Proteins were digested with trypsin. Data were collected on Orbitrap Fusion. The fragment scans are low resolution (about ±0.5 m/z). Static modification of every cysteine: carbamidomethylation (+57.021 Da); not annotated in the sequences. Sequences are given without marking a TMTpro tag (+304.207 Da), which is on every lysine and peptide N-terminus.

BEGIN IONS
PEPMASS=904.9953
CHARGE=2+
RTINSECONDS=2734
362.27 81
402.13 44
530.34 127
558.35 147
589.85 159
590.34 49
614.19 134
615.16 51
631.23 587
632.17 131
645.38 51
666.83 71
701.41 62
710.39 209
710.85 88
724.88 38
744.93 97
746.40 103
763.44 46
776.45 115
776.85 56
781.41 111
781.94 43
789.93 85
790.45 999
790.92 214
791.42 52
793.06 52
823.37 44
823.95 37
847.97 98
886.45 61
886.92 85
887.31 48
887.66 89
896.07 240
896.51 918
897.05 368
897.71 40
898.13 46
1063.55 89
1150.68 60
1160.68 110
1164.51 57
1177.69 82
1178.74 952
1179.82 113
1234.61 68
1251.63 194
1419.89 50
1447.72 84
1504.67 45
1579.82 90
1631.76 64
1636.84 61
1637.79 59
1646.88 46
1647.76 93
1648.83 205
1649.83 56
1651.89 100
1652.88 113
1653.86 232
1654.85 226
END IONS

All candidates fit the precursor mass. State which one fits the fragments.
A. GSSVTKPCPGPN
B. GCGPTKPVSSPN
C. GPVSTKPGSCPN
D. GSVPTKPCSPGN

The answer is GPVSTKPGSCPN, option C.

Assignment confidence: 0.99
Marked peaks:
362.27	b1
530.34	a3
558.35	b3
589.85	b6^2
614.19	y6-NH3
615.16	y6-NH3 M+1
631.23	y6
632.17	y6 M+1
645.38	b4
710.39	b9^2
724.88	y11^2
746.40	b5
790.45	b10^2
896.07	p-H2O^2
1063.55	y7
1150.68	a6
1160.68	b6-H2O
1164.51	y8
1178.74	b6
1179.82	b6 M+1
1234.61	y9-NH3
1251.63	y9
1419.89	b9
1447.72	y11
1579.82	b10